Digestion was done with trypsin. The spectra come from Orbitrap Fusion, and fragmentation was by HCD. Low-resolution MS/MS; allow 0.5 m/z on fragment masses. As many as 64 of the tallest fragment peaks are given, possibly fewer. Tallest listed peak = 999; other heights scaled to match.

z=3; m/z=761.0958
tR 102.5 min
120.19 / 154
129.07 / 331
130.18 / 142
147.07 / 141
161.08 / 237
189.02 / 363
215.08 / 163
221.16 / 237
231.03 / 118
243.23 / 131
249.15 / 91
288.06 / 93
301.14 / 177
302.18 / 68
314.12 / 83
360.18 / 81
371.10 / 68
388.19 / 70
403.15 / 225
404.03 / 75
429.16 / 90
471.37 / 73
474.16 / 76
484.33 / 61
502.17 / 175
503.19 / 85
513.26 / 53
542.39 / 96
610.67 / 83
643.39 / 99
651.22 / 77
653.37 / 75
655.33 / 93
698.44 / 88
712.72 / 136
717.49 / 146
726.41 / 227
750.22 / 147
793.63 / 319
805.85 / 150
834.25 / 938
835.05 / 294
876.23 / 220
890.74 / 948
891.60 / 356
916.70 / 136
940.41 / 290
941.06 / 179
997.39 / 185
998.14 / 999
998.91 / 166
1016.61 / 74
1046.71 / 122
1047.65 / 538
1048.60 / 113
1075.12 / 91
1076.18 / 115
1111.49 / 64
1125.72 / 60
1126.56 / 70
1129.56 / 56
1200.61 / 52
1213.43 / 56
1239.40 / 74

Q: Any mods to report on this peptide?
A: No.

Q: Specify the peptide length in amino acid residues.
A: Peptide length = 21 residues.

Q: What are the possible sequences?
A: GMVDVIGWRLDDVVALIKGPK - almost certain

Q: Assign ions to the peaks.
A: y1 = 147.07, y3 = 301.14, y4 = 429.16, y4²⁺ = 215.08, y5 = 542.39, y6 = 655.33, y7 = 726.41, y15²⁺ = 834.25, y16²⁺ = 890.74, y17²⁺ = 940.41, y19³⁺ = 698.44, b2 = 189.02, b3 = 288.06, b4 = 403.15, b5 = 502.17, y1-H2O = 129.07, b5-H2O = 484.33, a2 = 161.08, a5 = 474.16, y13²⁺ or b20³⁺ = 712.72, y14²⁺ or b15-NH3²⁺ = 805.85, y18²⁺ or b9-NH3 = 997.39, b4 13C = 404.03

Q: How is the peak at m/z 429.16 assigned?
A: The m/z 429.16 peak is y4, meaning the last 4 residues (KGPK), charge 1+.

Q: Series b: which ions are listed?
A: b2, b3, b4 and b5.

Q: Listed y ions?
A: y1, y3, y4, y5, y6, y7, y15, y16, y17 and y19.